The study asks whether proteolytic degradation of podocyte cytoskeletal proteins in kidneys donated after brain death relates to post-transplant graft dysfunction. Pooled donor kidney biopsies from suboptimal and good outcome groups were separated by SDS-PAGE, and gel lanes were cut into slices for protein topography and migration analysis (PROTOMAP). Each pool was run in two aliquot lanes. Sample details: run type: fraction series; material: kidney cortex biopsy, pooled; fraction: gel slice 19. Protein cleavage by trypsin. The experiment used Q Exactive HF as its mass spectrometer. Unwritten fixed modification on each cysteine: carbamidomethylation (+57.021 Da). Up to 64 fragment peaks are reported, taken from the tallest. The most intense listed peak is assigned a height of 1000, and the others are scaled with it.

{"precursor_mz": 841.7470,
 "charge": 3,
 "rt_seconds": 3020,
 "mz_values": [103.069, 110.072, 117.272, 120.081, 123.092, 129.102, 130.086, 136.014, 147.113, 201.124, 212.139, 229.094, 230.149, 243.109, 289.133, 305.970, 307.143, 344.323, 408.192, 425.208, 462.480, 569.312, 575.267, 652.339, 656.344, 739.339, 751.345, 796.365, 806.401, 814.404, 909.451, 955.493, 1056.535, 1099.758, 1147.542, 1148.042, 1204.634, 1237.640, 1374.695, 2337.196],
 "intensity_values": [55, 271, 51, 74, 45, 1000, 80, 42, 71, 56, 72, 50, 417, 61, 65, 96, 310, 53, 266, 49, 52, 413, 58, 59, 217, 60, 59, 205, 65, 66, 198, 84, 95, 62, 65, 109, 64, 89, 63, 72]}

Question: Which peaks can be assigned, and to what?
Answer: 147.113: y1 +K, 307.143: y2 +C, 408.192: y3 +T, 739.339: y6 +SML, 796.365: y7 +G, 909.451: y8 +L, 1237.640: y11 +TNL, 1374.695: y12 +H, 1147.542: y20 2+, 230.149: b2 +TK, 575.267: b5 +TED, 751.345: b13 2+, 129.102: y1-H2O, 130.086: y1-NH3, 289.133: y2-H2O, 212.139: b2-H2O, 110.072: H immonium, 1148.042: y20 2+ M+1

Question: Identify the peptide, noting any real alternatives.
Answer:
#1 TKTEDM[Oxidation]VSQLHTNLLGSMLTCK [confident]

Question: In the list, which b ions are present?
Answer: b2, b5 and b13.

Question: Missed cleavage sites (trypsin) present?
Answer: missed=1; after K2.

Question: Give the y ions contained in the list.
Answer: y1, y2, y3, y6, y7, y8, y11, y12 and y20.

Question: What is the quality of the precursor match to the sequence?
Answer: The m/z should be 841.7466 in theory, so the error is +0.5 ppm.